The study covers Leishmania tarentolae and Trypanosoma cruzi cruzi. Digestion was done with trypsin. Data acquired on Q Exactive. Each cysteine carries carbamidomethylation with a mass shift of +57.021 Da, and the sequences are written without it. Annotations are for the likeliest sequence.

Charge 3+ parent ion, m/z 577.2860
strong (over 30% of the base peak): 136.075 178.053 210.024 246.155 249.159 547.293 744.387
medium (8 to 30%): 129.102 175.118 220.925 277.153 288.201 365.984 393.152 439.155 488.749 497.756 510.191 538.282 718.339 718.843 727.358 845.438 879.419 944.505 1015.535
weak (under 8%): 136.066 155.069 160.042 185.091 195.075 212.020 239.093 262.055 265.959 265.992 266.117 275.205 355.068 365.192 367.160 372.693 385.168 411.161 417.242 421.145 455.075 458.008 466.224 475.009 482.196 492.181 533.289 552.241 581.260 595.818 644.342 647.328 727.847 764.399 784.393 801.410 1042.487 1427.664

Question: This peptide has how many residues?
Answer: 15 residues long.

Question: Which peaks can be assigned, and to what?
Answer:
136.075 imm. Y
175.118 y1+
249.159 a2+
277.153 b2+
288.201 y2+
365.192 internal-GHAV
372.693 y6++
417.242 y3+
439.155 internal-EDGH
647.328 y5+
718.339 y13-H2O++
718.843 y13-NH3++
727.358 y13++
744.387 y6+
845.438 y7+
944.505 y8+
1015.535 y9+

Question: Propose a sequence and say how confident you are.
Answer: YIEDGHAVTPTEELR
Match confidence: 99%